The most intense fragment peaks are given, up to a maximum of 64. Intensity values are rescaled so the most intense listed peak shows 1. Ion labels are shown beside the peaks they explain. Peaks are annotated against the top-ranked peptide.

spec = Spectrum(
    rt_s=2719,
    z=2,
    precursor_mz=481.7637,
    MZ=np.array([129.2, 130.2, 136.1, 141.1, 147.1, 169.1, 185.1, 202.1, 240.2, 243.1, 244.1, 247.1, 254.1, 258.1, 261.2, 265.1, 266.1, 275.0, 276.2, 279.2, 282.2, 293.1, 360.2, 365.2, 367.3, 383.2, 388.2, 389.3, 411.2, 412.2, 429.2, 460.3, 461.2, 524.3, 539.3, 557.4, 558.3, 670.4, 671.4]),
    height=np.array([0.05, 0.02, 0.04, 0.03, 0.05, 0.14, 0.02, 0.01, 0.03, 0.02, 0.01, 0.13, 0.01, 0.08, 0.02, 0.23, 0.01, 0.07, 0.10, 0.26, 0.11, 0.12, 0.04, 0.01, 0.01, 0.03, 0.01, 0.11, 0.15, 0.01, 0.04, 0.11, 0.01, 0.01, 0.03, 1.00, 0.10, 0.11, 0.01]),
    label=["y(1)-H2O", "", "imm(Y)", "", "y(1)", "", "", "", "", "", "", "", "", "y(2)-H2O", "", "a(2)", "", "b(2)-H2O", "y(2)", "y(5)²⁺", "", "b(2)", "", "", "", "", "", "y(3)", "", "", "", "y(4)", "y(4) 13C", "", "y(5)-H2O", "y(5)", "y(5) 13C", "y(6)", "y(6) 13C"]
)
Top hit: EYIPAIEK
Estimated probability: 0.99
Explained intensity: 74%; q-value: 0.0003; Precursor neutral mass: 961.513 Da; Order not fixed by the main ion series: E1-Y2

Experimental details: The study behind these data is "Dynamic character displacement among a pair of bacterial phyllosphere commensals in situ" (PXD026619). The study covers Rhizobium sp. Leaf68 and Sphingomonas sp. Leaf257. Digestion protease: trypsin. The fragmentation method was HCD, and the measurements were made on Orbitrap Fusion. Fragments were measured at unit resolution, so match them within 0.5 m/z.